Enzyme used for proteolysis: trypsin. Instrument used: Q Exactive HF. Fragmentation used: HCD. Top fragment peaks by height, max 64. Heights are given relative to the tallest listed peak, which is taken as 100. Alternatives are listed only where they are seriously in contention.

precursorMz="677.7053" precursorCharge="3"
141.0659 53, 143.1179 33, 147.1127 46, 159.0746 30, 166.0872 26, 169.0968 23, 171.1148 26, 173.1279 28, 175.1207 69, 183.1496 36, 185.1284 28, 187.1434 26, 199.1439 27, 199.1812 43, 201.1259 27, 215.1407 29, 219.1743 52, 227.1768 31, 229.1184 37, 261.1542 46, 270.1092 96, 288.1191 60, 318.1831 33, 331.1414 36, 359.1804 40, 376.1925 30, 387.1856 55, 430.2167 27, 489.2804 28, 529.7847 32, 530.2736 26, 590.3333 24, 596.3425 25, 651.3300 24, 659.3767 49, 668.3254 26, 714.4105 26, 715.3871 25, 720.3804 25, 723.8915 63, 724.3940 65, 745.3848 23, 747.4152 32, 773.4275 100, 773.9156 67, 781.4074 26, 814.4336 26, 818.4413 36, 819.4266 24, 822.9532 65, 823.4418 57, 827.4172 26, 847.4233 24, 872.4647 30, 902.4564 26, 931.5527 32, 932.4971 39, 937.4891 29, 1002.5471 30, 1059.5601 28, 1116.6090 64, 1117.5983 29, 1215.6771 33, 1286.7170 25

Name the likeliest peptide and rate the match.
GTEVVVC[+57.0215]AVNALAHHVLNK - high, 99%

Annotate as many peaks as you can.
- 141.0659: b2-H2O
- 147.1127: y1
- 159.0746: b2
- 261.1542: y2
- 270.1092: b3-H2O
- 288.1191: b3
- 331.1414: internal-VC[+57.0215]A
- 387.1856: b4
- 723.8915: y13^2
- 724.3940: y13^2 isotope
- 747.4152: y6
- 773.4275: y14^2
- 814.4336: y15-NH3^2
- 822.9532: y15^2
- 931.5527: y8
- 1116.6090: y10
- 1215.6771: y11
- 1286.7170: y12